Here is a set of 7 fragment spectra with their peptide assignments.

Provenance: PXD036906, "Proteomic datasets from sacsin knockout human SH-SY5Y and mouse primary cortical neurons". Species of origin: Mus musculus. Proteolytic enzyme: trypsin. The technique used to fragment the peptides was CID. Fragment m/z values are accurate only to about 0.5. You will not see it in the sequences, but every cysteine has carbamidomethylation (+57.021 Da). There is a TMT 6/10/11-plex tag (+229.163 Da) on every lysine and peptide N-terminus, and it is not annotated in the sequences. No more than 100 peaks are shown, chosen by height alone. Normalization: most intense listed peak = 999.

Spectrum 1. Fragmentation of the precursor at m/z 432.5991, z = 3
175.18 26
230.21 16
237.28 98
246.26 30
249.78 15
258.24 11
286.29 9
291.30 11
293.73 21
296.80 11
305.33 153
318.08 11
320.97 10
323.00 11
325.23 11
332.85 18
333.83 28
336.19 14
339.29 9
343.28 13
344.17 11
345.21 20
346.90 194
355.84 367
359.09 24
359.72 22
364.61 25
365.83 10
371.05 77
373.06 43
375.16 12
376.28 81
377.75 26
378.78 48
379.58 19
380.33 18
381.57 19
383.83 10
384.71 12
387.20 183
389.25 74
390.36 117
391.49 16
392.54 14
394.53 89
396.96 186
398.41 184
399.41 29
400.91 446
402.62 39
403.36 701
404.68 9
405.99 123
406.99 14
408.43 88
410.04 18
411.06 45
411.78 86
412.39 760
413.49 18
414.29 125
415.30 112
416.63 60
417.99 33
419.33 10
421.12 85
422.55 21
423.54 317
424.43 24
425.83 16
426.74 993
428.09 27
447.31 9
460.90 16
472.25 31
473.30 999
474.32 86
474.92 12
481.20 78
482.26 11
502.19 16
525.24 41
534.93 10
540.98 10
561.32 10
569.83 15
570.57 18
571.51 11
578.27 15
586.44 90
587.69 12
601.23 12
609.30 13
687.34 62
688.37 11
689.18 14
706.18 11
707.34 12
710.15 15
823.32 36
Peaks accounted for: 473.30 [y2], 426.74 [prec-H2O+++], 412.39 [b5++], 403.36 [b5-H2O++], 355.84 [b4++], 346.90 [b4-H2O++], 305.33 [b3++], 237.28 [y2++], 586.44 [y3], 408.43 [y5++], 474.32 [y2 iso1], 376.28 [y1], 481.20 [b2], 687.34 [y4], 823.32 [b5], 293.73 [y3++], 482.26 [b2 iso1], 688.37 [y4 iso1]
Top candidate: NHQTLPK (confidence 99%)

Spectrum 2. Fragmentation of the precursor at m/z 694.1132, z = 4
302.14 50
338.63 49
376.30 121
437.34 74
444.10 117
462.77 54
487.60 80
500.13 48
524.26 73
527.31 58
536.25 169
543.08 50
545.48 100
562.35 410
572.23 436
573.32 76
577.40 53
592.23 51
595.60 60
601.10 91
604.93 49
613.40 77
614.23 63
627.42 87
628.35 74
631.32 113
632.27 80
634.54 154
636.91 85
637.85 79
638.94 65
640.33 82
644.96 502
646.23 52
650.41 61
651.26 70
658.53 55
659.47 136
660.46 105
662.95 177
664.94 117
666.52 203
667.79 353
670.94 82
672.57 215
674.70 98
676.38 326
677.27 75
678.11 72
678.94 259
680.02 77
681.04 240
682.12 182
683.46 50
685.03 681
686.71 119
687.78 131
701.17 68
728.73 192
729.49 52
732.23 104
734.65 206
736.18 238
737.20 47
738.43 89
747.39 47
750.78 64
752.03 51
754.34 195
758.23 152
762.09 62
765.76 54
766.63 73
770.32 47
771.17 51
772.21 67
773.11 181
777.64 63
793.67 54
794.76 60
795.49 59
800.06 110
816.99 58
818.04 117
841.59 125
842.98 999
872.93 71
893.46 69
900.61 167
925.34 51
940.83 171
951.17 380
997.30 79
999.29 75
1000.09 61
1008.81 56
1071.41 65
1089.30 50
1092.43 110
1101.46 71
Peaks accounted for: 842.98 [y15++], 644.96 [y11++], 572.23 [b3], 562.35 [y15+++], 951.17 [y17++], 900.61 [y16++], 634.54 [y17+++], 573.32 [b3 iso1]
Top candidate: TLQWDTDPSVLQLQSDSELGRR (confidence 99%)

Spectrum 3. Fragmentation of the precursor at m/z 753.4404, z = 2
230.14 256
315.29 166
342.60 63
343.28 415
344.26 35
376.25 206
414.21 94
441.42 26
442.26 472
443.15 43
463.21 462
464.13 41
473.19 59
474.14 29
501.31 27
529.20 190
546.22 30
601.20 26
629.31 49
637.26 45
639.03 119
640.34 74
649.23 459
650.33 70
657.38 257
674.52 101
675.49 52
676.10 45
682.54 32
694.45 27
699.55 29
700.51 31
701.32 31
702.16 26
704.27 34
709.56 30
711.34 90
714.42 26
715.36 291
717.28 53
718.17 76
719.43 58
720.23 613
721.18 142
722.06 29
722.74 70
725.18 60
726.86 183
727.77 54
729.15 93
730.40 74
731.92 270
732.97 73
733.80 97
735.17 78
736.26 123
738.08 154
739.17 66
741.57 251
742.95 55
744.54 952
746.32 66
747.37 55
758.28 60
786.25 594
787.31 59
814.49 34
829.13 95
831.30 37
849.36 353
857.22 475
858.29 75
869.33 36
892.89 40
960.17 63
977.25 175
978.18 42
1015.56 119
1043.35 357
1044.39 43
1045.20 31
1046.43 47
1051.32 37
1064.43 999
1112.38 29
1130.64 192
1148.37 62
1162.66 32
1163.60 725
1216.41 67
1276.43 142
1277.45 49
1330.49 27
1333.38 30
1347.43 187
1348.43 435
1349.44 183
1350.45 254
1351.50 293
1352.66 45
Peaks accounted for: 1064.43 [y7], 744.54 [prec-H2O++], 1163.60 [y8], 720.23 [y4], 786.25 [b5], 857.22 [b6], 442.26 [b2], 463.21 [y2], 649.23 [y3], 343.28 [b1], 1043.35 [b7], 849.36 [y5], 657.38 [b4], 376.25 [y1], 1130.64 [b8], 529.20 [b3], 977.25 [y6], 315.29 [a1], 721.18 [y4 iso1], 1015.56 [a7], 414.21 [a2], 858.29 [b6 iso1], 640.34 [b4-NH3], 650.33 [y3 iso1], 787.31 [b5 iso1], 1046.43 [y7-H2O], 443.15 [b2 iso1], 1044.39 [b7 iso1], 978.18 [y6 iso1], 464.13 [y2 iso1], 831.30 [y5-H2O], 501.31 [a3]
Top candidate: LVSQEAWSK (confidence 99%)

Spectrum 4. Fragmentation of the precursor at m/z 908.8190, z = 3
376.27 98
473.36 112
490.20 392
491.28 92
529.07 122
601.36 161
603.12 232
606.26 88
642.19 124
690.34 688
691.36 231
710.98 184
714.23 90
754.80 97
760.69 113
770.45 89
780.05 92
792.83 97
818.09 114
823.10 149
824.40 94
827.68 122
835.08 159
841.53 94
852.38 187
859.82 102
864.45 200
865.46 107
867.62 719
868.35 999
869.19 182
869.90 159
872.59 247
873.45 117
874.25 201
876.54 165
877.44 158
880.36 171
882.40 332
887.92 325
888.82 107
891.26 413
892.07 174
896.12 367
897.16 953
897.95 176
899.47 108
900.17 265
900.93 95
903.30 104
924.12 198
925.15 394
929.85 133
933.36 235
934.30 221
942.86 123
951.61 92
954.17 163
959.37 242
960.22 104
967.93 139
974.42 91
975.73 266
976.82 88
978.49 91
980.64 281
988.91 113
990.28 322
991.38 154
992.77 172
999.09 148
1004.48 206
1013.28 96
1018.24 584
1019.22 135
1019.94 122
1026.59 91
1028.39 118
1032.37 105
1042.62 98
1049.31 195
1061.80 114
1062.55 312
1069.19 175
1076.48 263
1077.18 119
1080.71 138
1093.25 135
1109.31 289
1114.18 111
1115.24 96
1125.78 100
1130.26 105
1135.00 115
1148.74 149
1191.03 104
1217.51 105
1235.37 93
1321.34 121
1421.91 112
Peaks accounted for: 868.35 [b14++], 690.34 [y4], 1018.24 [b17++], 925.15 [b16++], 490.20 [y2], 896.12 [b15++], 990.28 [y7], 933.36 [y6], 603.12 [y3], 691.36 [y4 iso1], 710.98 [b11++], 991.38 [y7 iso1], 642.19 [b4], 529.07 [b3], 1217.51 [y9], 376.27 [y1], 491.28 [y2 iso1], 974.42 [b7], 770.45 [b5]
Top candidate: TVVLQGFEMDASNLGGWSLNK (confidence 90%)

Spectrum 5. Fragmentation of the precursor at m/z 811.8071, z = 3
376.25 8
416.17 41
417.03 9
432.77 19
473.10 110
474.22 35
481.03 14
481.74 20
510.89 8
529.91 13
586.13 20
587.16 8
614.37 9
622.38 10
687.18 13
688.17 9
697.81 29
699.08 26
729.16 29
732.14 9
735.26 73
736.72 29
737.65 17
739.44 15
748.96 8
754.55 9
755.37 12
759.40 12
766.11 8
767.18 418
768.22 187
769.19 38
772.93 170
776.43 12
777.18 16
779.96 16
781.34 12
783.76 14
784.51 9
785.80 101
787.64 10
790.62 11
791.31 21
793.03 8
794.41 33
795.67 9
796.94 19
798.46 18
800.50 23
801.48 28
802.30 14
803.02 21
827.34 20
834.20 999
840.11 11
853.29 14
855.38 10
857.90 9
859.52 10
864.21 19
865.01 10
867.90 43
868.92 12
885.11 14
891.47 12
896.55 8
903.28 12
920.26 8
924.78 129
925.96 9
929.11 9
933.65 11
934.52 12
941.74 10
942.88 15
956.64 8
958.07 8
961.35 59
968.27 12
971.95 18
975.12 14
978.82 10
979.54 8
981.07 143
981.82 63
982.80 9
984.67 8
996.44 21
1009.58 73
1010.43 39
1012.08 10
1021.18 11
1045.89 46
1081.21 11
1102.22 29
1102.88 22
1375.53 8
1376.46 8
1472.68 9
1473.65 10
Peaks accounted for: 834.20 [y17++], 767.18 [b5], 768.22 [b5 iso1], 981.07 [b17++], 924.78 [b16++], 473.10 [y5], 785.80 [y16++], 1009.58 [b18++], 961.35 [b7], 867.90 [b15++], 416.17 [y4], 474.22 [y5 iso1], 794.41 [y8-H2O], 697.81 [b12++], 736.72 [y15++], 699.08 [y7], 417.03 [y4 iso1]
Top candidate: ETPPLPPPPPAANLLLLGPSGR (confidence 90%)

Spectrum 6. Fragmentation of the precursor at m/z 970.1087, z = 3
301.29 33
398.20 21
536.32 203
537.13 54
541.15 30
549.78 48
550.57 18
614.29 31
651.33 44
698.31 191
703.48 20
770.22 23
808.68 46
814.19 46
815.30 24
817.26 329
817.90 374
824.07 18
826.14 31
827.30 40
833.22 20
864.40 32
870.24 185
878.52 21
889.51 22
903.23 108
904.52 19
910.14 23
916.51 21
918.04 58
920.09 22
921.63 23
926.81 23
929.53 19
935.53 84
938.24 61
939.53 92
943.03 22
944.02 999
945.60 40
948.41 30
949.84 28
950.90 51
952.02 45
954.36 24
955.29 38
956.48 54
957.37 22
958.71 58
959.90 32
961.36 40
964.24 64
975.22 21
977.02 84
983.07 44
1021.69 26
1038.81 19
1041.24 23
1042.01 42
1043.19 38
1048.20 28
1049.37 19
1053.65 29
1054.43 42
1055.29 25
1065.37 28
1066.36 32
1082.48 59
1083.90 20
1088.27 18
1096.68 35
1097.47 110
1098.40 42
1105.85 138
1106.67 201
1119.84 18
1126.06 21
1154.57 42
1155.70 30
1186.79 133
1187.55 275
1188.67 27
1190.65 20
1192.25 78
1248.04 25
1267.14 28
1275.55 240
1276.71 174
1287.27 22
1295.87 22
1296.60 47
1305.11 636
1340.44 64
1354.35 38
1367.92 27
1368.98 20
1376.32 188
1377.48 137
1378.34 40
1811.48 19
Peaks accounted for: 817.26 [y10++], 1275.55 [b10], 536.32 [y2], 698.31 [b5], 870.24 [y19+++], 1276.71 [b10 iso1], 1105.85 [y15++], 1186.79 [b18++], 1097.47 [y15-NH3++ or y15-H2O++], 939.53 [y12-H2O++ or b7-NH3], 977.02 [y13++], 1192.25 [y17++], 956.48 [b7], 537.13 [y2 iso1], 651.33 [y3], 827.30 [b6], 301.29 [b1], 948.41 [y12++], 1267.14 [b19++], 957.37 [b7 iso1], 398.20 [b2]
Top candidate: APQGDEEGFDYNEEQRYDCK (confidence 99%)

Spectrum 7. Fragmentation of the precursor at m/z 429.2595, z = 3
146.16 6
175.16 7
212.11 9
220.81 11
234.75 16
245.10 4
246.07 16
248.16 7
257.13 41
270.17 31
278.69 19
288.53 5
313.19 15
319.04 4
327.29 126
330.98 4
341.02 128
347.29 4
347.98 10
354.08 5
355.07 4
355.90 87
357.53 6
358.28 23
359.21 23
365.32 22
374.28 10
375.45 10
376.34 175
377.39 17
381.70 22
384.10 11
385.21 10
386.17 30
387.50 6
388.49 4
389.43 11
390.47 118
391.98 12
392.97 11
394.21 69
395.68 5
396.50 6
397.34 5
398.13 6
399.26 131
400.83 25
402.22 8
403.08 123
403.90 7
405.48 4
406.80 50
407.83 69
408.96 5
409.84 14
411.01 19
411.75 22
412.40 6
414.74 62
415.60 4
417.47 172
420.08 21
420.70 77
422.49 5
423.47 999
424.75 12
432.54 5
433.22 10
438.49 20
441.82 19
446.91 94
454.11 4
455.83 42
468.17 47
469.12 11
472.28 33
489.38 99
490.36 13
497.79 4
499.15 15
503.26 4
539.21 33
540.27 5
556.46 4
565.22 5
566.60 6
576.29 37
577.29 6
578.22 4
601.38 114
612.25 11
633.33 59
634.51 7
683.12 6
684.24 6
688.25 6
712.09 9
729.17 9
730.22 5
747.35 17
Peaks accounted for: 423.47 [prec-H2O+++], 376.34 [y1], 399.26 [b6++], 327.29 [b4++], 390.47 [b6-H2O++ or b6-NH3++], 489.38 [y2], 446.91 [b7-H2O++], 355.90 [b5++], 633.33 [y4], 468.17 [b2], 455.83 [b7++], 576.29 [y3], 539.21 [b3], 472.28 [y2-NH3], 270.17 [b3++], 359.21 [y1-NH3], 358.28 [y1-H2O], 377.39 [y1 iso1], 490.36 [y2 iso1], 469.12 [b2 iso1], 634.51 [y4 iso1], 577.29 [y3 iso1], 540.27 [b3 iso1]
Top candidate: THANGSIK (confidence 99%)